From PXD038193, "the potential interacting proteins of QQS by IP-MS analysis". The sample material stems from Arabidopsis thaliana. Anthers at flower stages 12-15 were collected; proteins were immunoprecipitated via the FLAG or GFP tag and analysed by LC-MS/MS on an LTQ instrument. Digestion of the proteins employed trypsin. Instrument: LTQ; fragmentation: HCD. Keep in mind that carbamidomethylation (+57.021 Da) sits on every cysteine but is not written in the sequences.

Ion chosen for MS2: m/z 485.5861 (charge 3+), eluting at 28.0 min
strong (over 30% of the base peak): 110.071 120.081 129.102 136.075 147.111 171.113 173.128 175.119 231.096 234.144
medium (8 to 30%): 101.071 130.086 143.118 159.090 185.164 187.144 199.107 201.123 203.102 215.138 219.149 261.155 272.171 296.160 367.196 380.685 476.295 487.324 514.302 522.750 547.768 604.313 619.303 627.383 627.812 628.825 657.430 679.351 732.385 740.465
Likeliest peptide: PTLVSHQESLESK
Estimated confidence: 70%
Neutral mass: 1453.736 Da
Fragment assignments:
| m/z | ion |
|---|---|
| 101.071 | imm(Q) |
| 110.071 | imm(H) |
| 129.102 | y1-H2O |
| 130.086 | y1-NH3 |
| 147.111 | y1 |
| 171.113 | a2 |
| 199.107 | b2 |
| 234.144 | y2 |
| 522.750 | y9 2+ |
| 628.825 | y11 2+ |
| 679.351 | y12 2+ |